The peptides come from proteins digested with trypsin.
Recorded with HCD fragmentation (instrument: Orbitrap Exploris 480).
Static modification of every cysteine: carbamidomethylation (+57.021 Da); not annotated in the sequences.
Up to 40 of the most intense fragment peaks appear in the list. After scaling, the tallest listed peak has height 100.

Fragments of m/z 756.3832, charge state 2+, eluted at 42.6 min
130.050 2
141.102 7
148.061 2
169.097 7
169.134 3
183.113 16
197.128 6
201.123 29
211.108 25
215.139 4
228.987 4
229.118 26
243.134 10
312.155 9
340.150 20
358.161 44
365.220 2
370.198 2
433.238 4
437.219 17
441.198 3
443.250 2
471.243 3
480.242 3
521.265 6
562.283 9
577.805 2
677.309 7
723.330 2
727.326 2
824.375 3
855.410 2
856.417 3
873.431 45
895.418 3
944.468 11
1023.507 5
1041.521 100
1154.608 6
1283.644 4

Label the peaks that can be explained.
| m/z | ion |
|---|---|
| 433.238 | y4 |
| 562.283 | y5 +E |
| 677.309 | y6 +D |
| 873.431 | y8 +PV |
| 437.219 | y8++ |
| 944.468 | y9 +A |
| 1041.521 | y10 +P |
| 521.265 | y10++ |
| 1154.608 | y11 +L |
| 577.805 | y11++ |
| 1283.644 | y12 +E |
| 229.118 | b2 +EV |
| 358.161 | b3 +E |
| 471.243 | b4 +L |
| 1023.507 | y10-H2O |
| 211.108 | b2-H2O |
| 340.150 | b3-H2O |
| 201.123 | a2 |
| 443.250 | a4 |
| 141.102 | int PA-CO |
| 169.097 | int PA |
| 169.134 | int PV-CO |
| 197.128 | int PV |
| 215.139 | int EL-CO |
| 243.134 | int EL |
| 312.155 | int PVD |
| 365.220 | int PAPV |
| 441.198 | int PVDE |
| 480.242 | int PAPVD |

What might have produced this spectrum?
EVELPAPVDENTAK, probability 0.99

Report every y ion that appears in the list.
y4, y5, y6, y8, y9, y10, y11 and y12.

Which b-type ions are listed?
b2, b3 and b4.

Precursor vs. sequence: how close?
The calculated m/z is 756.3830, so the error is +0.2 ppm.